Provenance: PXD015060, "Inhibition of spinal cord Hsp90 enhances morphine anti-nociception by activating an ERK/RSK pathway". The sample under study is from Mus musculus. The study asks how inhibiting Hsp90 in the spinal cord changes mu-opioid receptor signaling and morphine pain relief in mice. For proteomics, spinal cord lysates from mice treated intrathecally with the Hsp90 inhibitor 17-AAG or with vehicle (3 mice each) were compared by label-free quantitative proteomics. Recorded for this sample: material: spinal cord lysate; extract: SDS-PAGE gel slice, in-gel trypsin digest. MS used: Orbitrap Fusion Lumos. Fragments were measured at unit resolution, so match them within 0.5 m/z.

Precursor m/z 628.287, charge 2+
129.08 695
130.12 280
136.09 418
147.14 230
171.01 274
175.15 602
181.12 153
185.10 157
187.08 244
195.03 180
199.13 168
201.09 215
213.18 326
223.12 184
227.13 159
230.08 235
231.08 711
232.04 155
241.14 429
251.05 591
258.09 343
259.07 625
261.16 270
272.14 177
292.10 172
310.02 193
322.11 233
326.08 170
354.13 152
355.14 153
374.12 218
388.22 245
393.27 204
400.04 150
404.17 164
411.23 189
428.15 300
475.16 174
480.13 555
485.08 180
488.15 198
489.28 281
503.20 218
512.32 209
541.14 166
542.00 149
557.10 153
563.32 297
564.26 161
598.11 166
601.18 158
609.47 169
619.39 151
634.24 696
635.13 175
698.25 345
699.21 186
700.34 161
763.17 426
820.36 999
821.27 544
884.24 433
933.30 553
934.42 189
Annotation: 231.08 a2, 259.07 b2, 175.15 y1, 480.13 y4, 884.24 y8, 241.14 b2-H2O, 698.25 y6, 322.11 y2, 393.27 y3, 411.23 b4-H2O, 699.21 y6 M+1, 354.13 b3-H2O, 619.39 parent-H2O++
Best hit: EELGEAM[Oxidation]SAFR
Assignment confidence: 99%
Also possible: none
Calculated mass: 1254.5551 Da | Share of listed intensity explained: 26% | Bond coverage: 7 of 10 | Organism: Mus musculus | Neutral mass: 1254.559 Da | Stretches of unproven order: G4-E5, A6-M7